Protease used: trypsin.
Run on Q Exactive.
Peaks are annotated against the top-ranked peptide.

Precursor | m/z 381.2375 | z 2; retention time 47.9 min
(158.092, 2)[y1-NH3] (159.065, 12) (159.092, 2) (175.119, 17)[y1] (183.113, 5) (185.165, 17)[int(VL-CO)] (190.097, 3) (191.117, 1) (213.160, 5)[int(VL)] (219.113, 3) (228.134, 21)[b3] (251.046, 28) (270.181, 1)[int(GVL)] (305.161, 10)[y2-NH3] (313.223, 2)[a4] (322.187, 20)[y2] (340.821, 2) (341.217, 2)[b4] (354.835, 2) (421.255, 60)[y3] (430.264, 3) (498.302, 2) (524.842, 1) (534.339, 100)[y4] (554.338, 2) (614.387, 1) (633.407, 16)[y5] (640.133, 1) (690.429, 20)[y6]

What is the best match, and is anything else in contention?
{"AGVLVFR": "99%"}

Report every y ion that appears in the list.
y1, y2, y3, y4, y5 and y6.

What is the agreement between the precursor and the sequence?
m/z (calc) = 381.2371; error = +1.2 ppm.

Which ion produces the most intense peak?
m/z 534.339 is due to y4, that is, the last 4 residues (LVFR), charge 1+.